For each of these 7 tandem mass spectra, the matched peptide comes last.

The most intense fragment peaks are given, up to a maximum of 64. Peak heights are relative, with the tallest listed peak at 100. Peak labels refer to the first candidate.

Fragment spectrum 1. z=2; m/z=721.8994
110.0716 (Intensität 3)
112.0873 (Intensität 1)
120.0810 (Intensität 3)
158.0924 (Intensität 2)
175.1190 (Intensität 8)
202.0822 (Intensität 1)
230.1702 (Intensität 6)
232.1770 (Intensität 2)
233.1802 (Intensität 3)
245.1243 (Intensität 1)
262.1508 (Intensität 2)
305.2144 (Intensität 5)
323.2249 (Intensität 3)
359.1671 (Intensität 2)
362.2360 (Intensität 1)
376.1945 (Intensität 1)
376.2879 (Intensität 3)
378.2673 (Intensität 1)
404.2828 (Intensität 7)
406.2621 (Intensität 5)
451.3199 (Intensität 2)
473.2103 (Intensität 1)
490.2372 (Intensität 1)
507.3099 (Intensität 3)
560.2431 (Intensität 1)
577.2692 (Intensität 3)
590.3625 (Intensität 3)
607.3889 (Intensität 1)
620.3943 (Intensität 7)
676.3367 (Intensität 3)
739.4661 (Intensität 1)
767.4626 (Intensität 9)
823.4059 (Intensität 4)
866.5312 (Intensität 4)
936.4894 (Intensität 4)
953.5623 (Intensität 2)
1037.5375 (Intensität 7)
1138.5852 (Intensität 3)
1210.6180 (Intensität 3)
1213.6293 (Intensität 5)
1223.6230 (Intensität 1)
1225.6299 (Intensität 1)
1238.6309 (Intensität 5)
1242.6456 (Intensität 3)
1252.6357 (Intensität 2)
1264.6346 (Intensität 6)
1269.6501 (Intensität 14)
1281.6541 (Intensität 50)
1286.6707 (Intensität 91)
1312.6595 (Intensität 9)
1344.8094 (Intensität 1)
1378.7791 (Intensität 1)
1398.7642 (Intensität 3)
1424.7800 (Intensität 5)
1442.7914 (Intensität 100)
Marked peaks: 112.0873 imm R-NH3; 120.0810 imm F; 158.0924 y1-NH3; 175.1190 y1; 245.1243 y2-NH3; 262.1508 y2; 305.2144 intact tag; 359.1671 y3-NH3; 376.1945 y3; 378.2673 a1; 406.2621 b1; 473.2103 y4-NH3; 490.2372 y4; 507.3099 b2; 560.2431 y5-NH3; 577.2692 y5; 620.3943 b3; 676.3367 y6; 739.4661 a4; 767.4626 b4; 823.4059 y7; 866.5312 b5; 936.4894 y8; 953.5623 b6; 1037.5375 y9; 1442.7914 precursor
Candidate sequences:
* (+304.21)-TTLFVSNNSR (99%)
Calculated monoisotopic mass: 1441.7850 Da

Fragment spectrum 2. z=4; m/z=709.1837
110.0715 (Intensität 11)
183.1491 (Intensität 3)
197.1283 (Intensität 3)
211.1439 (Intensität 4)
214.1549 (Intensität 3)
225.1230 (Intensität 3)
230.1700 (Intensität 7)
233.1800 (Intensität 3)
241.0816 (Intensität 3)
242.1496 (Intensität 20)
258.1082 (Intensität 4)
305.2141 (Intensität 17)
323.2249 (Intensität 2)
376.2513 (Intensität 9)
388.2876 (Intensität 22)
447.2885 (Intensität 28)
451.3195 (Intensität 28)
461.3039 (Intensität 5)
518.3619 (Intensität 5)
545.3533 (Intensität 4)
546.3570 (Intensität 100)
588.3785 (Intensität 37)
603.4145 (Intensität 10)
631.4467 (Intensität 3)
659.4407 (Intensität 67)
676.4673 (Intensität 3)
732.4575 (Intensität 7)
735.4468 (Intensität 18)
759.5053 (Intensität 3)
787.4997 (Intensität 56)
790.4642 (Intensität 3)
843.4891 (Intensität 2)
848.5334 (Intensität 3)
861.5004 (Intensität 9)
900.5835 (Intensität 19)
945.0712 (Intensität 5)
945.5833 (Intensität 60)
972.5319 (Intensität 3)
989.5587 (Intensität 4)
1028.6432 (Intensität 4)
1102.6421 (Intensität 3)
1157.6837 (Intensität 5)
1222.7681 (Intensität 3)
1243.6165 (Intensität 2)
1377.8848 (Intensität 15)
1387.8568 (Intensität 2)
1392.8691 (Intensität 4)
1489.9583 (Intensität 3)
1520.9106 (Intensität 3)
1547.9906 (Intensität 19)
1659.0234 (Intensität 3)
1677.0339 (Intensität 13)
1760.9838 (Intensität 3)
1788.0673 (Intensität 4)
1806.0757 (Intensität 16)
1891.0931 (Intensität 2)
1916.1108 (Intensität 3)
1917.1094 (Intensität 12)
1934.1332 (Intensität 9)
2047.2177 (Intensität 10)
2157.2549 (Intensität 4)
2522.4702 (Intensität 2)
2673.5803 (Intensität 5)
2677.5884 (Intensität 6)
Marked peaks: 110.0715 imm H; 183.1491 internal PL-CO; 211.1439 internal PL; 214.1549 internal IQ-CO; 242.1496 internal IQ; 258.1082 internal QE; 305.2141 intact tag; 376.2513 b1; 447.2885 b2; 451.3195 y1; 518.3619 a3; 546.3570 b3; 588.3785 y2; 603.4145 internal GLK(+304.21); 631.4467 a4; 659.4407 b4; 732.4575 internal EGLK(+304.21); 735.4468 y3; 759.5053 a5; 787.4997 b5; 848.5334 y4; 900.5835 b6; 945.0712 b12 2+; 945.5833 y5; 1028.6432 b7; 1157.6837 b8; 1377.8848 y6; 1547.9906 y8; 1659.0234 y9-H2O; 1677.0339 y9; 1788.0673 y10-H2O; 1806.0757 y10; 1916.1108 y11-H2O; 1917.1094 y11-NH3; 1934.1332 y11; 2047.2177 y12; 2157.2549 y13-H2O
Candidate sequences:
* (+304.21)-AAVIQLQEEGLK(+304.21)PLFHK(+304.21) (99%)
Calculated monoisotopic mass: 2832.7047 Da

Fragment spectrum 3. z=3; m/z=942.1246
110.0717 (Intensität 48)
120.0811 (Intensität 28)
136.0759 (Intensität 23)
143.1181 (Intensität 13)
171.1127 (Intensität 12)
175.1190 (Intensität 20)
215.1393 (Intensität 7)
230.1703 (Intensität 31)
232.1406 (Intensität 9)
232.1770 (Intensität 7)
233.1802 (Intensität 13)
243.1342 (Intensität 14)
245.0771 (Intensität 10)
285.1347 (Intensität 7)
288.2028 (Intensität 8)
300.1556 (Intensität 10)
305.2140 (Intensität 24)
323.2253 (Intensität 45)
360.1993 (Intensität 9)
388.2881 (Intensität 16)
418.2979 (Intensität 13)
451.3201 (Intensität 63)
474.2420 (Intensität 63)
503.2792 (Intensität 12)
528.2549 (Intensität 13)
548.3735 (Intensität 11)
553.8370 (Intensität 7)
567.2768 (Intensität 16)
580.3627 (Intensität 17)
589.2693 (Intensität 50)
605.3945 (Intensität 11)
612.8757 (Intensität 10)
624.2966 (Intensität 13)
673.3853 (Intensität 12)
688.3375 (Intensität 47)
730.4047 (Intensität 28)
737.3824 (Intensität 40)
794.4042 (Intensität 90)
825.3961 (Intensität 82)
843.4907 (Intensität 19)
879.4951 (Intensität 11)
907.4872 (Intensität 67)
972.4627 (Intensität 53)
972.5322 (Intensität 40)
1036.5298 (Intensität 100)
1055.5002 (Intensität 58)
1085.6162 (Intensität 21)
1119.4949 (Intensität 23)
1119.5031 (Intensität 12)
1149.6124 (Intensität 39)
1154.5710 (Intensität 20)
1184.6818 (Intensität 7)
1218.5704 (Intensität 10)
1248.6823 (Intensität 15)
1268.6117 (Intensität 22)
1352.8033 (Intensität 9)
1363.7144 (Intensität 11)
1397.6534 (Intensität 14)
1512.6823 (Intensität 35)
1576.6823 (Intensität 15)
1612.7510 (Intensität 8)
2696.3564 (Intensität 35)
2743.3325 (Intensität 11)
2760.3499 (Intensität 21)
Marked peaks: 110.0717 imm H; 120.0811 imm F; 143.1181 internal GL-CO; 171.1127 internal GL; 175.1190 y1; 215.1393 internal IE-CO; 232.1406 y2; 243.1342 internal IE; 245.0771 internal DE; 285.1347 internal FH; 300.1556 internal GIE; 305.2140 intact tag; 360.1993 y4; 474.2420 y5; 503.2792 b2-CH4SO; 567.2768 b2; 589.2693 y6; 624.2966 b3; 673.3853 b4-CH4SO; 688.3375 y7; 730.4047 b5-CH4SO; 737.3824 b4; 794.4042 b5; 825.3961 y8; 843.4907 b6-CH4SO; 879.4951 a6; 907.4872 b6; 972.4627 y9; 972.5322 b7-CH4SO; 1036.5298 b7; 1055.5002 y10-CH4SO; 1085.6162 b8-CH4SO; 1119.5031 y10; 1149.6124 b8; 1154.5710 y11-CH4SO; 1184.6818 b9-CH4SO; 1218.5704 y11; 1248.6823 b9; 1268.6117 y12-CH4SO; 1363.7144 b10; 1397.6534 y13-CH4SO; 1512.6823 y14-CH4SO; 1576.6823 y14
Candidate sequences:
* (+304.21)-M(+15.99)DGLGIELVDENVM(+15.99)FHVDNGAGR (99%)
Calculated monoisotopic mass: 2823.3492 Da

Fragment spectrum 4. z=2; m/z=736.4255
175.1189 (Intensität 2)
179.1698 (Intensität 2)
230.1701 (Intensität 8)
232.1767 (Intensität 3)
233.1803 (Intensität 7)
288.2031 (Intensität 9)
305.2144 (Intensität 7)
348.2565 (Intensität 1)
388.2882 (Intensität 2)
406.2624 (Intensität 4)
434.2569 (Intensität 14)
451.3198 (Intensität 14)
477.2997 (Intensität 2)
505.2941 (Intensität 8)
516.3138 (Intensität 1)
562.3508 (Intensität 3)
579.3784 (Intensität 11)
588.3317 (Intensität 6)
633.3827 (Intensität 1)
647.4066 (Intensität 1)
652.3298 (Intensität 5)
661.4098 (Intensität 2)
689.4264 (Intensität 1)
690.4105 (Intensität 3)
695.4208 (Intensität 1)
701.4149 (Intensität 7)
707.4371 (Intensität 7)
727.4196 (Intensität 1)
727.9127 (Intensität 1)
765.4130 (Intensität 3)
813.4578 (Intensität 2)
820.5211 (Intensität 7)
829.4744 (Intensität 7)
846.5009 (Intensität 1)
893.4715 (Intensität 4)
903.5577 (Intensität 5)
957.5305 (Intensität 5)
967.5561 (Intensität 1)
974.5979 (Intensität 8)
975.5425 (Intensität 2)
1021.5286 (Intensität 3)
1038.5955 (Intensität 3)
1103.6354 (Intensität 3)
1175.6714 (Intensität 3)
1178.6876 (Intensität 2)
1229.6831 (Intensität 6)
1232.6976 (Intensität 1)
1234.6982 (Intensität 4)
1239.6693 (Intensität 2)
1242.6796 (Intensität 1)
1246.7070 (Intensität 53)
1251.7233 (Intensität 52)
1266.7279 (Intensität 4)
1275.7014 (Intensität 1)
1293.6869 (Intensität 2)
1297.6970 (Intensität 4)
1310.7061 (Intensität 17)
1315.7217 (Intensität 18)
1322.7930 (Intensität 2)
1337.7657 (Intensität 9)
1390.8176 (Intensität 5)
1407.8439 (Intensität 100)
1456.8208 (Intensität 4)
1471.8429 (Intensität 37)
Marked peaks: 305.2144 intact tag; 406.2624 a1; 434.2569 b1; 451.3198 y1; 477.2997 a2; 505.2941 b2; 562.3508 y2-NH3; 579.3784 y2; 588.3317 b3-CH4SO; 652.3298 b3; 689.4264 y3-H2O; 690.4105 y3-NH3; 701.4149 b4-CH4SO; 707.4371 y3; 727.4196 precursor-H2O 2+; 727.9127 precursor-NH3 2+; 765.4130 b4; 820.5211 y4; 829.4744 b5-CH4SO; 893.4715 b5; 903.5577 y5-CH4SO; 957.5305 b6-CH4SO; 967.5561 y5; 974.5979 y6-CH4SO; 1021.5286 b6; 1038.5955 y6; 1471.8429 precursor
Candidate sequences:
* (+304.21)-EAM(+15.99)LQQK(+304.21) (99%)
Calculated monoisotopic mass: 1470.8361 Da

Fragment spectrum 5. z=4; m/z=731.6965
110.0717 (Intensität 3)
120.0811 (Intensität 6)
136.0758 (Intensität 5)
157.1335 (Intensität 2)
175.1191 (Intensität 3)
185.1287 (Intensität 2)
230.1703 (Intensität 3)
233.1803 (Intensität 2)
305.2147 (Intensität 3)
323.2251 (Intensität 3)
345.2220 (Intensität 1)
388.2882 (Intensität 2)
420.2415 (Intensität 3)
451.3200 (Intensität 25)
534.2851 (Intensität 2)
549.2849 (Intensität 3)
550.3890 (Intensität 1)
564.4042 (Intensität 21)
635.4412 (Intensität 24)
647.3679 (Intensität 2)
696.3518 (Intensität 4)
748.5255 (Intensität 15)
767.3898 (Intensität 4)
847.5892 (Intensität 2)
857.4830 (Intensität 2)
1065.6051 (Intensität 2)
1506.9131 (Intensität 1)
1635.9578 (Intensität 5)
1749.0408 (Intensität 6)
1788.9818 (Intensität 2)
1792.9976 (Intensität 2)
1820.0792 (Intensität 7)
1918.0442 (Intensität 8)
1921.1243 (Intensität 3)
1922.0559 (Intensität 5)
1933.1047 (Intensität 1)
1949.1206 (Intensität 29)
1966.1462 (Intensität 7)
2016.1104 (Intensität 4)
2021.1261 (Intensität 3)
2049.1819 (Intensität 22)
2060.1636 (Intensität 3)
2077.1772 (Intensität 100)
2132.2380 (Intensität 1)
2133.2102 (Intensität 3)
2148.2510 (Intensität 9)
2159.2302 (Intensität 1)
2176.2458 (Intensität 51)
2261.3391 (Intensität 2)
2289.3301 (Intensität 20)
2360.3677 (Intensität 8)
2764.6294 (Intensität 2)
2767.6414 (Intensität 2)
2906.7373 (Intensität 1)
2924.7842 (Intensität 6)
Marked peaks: 157.1335 internal LA-CO; 185.1287 internal LA; 305.2147 intact tag; 451.3200 y1; 564.4042 y2; 635.4412 y3; 748.5255 y4; 847.5892 y5; 1506.9131 b7; 1635.9578 b8; 1749.0408 b9; 1820.0792 b10; 1921.1243 a11; 1949.1206 b11; 2049.1819 a12; 2060.1636 b12-NH3; 2077.1772 b12; 2148.2510 a13; 2159.2302 b13-NH3; 2176.2458 b13; 2261.3391 a14; 2289.3301 b14; 2360.3677 b15
Candidate sequences:
* (+304.21)-LLREEK(+304.21)EELAEQVLALK(+304.21) (99%)
Calculated monoisotopic mass: 2922.7575 Da

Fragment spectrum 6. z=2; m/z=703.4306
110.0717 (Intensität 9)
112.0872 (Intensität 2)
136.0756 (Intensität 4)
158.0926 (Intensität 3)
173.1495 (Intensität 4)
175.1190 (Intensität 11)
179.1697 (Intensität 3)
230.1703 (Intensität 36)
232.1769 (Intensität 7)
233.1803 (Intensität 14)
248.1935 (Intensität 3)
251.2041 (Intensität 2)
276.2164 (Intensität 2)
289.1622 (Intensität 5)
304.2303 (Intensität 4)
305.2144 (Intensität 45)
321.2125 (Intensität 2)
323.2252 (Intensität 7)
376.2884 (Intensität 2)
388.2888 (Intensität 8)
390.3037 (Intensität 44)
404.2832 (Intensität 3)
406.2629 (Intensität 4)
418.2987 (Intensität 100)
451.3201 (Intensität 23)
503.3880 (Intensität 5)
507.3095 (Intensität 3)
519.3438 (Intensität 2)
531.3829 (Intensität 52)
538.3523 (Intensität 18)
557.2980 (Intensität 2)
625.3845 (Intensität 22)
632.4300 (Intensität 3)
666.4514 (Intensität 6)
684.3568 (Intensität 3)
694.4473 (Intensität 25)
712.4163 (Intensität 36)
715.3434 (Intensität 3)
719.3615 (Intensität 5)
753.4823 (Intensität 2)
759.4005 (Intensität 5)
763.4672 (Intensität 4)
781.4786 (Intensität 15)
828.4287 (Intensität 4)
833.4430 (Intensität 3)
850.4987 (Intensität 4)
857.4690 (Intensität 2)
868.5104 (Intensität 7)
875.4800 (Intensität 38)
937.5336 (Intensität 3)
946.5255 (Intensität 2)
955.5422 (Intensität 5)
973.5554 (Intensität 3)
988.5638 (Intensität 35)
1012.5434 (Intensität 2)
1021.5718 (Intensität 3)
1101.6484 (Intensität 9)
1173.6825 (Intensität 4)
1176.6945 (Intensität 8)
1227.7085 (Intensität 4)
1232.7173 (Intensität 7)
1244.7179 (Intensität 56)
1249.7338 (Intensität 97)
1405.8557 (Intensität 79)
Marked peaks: 136.0756 imm Y; 305.2144 intact tag; 390.3037 a1; 418.2987 b1; 451.3201 y1; 503.3880 a2; 531.3829 b2; 538.3523 y2; 625.3845 y3; 666.4514 a3; 694.4473 b3; 712.4163 y4; 753.4823 a4; 763.4672 b4-H2O; 781.4786 b4; 850.4987 b5-H2O; 857.4690 y5-H2O; 868.5104 b5; 875.4800 y5; 937.5336 b6-H2O; 955.5422 b6; 988.5638 y6; 1405.8557 precursor
Candidate sequences:
* (+304.21)-IIYSSSK(+304.21) (99%)
Calculated monoisotopic mass: 1404.8474 Da

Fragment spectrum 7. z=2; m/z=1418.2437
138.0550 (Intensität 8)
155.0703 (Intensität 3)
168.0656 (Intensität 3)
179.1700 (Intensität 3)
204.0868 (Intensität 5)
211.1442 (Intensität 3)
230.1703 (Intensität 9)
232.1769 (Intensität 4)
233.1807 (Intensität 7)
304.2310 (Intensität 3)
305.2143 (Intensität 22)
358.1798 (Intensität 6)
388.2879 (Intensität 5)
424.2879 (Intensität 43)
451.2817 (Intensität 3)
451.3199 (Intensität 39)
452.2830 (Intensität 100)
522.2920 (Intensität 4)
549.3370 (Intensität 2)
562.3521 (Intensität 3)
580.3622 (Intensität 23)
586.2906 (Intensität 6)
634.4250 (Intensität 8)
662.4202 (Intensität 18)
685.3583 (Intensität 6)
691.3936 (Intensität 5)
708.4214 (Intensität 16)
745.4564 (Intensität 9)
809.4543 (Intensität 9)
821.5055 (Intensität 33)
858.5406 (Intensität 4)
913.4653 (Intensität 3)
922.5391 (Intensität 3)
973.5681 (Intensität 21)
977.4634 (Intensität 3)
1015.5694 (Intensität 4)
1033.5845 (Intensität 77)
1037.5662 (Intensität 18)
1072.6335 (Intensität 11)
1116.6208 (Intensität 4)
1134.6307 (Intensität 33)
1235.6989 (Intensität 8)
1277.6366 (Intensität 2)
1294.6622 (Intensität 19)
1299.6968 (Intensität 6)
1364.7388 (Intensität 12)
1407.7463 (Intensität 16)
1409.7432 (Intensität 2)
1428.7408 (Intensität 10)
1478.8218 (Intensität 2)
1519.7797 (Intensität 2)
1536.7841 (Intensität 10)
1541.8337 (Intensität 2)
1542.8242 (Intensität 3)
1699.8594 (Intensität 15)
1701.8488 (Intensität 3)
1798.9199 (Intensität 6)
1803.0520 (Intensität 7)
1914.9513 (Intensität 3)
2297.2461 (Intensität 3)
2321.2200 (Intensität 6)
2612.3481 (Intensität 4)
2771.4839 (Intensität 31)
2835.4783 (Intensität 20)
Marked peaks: 211.1442 internal PL; 305.2143 intact tag; 358.1798 internal PLM(+15.99); 424.2879 a1; 451.3199 y1; 452.2830 b1; 549.3370 b2; 562.3521 y2-H2O; 580.3622 y2; 586.2906 internal PLM(+15.99)LD; 634.4250 a3; 662.4202 b3; 685.3583 internal PLM(+15.99)LDV; 691.3936 y3-NH3; 708.4214 y3; 745.4564 b4-CH4SO; 809.4543 b4; 821.5055 y4; 858.5406 b5-CH4SO; 922.5391 b5; 973.5681 b6-CH4SO; 1015.5694 y6-H2O; 1033.5845 y6; 1037.5662 b6; 1072.6335 b7-CH4SO; 1116.6208 y7-H2O; 1134.6307 y7; 1235.6989 b8-CH4SO; 1277.6366 y8-NH3; 1294.6622 y8; 1299.6968 b8; 1364.7388 b9-CH4SO; 1407.7463 y9; 1428.7408 b9; 1536.7841 y10; 1541.8337 b10; 1542.8242 b10 M+1; 1699.8594 y11; 1701.8488 b11; 1798.9199 y12; 2835.4783 precursor
Candidate sequences:
* (+304.21)-FPLM(+15.99)LDVYELC(+57.02)TPDLQEK(+304.21) (99%)
Calculated monoisotopic mass: 2834.4731 Da

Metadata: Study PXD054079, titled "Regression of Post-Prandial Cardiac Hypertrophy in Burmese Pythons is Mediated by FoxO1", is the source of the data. The biological material was derived from Python bivittatus. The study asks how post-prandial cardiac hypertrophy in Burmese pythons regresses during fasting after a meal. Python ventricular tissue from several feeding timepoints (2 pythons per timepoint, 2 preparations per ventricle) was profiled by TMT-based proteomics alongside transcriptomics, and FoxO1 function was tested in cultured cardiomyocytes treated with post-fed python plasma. The proteins underwent trypsin digestion. Note that the instrument was Q Exactive HF-X. Charge deconvolution was applied to those fragments whose charge was readable.